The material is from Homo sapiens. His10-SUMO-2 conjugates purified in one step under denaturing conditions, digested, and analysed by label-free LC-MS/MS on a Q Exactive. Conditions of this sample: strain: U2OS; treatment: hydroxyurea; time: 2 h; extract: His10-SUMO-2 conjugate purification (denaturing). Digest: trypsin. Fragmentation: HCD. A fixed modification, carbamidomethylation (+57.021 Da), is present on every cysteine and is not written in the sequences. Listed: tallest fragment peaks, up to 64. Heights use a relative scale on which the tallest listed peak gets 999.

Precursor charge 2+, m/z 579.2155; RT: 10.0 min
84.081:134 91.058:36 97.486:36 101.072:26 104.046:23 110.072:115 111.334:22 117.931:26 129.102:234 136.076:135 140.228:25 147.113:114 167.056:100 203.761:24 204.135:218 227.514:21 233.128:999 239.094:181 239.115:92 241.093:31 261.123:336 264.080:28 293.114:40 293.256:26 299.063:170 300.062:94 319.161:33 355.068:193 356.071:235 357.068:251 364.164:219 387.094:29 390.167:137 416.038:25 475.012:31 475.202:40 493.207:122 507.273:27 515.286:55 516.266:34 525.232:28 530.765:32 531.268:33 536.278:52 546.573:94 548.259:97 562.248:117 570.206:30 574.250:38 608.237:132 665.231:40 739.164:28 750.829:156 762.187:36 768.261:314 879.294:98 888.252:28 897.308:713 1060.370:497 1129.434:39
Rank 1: PYECDECGK
Probability correct: 0.85
Lower-ranked matches: n/a
PTMs: only the fixed ones
Chemical formula: C46H68N12O19S2
Theoretical neutral mass: 1156.4165 Da
Measured neutral mass: 1156.416 Da
Residues the ladder does not order: none
Ions assigned:
147.11 → y1
204.14 → y2
364.16 → y3
493.21 → y4
608.24 → y5
768.26 → y6
897.31 → y7
1060.37 → y8
261.12 → b2
390.17 → b3
665.23 → b5
129.10 → y1-H2O
475.20 → y4-H2O
879.29 → y7-H2O
233.13 → a2
570.21 → parent-H2O++
293.11 → internal YE
84.08 → imm(K-NH3)
136.08 → imm(Y)